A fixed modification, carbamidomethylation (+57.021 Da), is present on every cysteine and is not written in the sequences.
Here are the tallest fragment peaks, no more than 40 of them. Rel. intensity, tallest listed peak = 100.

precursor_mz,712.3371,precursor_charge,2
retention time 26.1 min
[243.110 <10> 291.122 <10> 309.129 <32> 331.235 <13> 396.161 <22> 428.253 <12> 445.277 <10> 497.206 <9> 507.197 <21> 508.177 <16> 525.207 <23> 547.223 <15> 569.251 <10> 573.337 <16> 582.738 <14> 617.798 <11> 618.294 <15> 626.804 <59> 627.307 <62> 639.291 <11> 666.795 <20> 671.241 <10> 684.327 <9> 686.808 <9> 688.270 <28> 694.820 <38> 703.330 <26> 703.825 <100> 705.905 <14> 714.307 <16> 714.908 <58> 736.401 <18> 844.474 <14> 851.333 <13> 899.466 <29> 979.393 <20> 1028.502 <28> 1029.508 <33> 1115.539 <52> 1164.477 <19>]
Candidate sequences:
1. GNHSEYYQNALK (prob. 0.99)
Modifications: none
Theoretical neutral mass: 1422.6528 Da
Explained intensity: 78%
Bond coverage: 9 of 11
Observed mass: 1422.660 Da
Specificity: one end was not made by the enzyme
Ions assigned: 703.825 parent-NH3++, 627.307 y10++ iso1, 626.804 y10++, 1115.539 y9, 1029.508 y8 iso1, 309.129 b3, 899.466 y7, 1028.502 y8, 688.270 b6, 703.330 parent-H2O++, 525.207 b5, 396.161 b4, 507.197 b5-H2O, 979.393 b8, 1164.477 b10, 736.401 y6, 508.177 b5-NH3, 573.337 y5, 618.294 y10-NH3++, 547.223 b9++, 582.738 b10++, 331.235 y3, 851.333 b7, 428.253 y4-NH3, 617.798 y10-H2O++, 291.122 b3-H2O, 243.110 QN internal, 445.277 y4, 671.241 b6-NH3

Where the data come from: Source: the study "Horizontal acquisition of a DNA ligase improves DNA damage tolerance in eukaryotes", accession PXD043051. Taxonomy: Adineta vaga. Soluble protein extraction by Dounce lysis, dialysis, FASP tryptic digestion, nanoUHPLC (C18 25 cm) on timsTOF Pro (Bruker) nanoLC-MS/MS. Sample conditions: material: whole animal soluble protein extract. Protease used: trypsin. MS instrument: timsTOF Pro.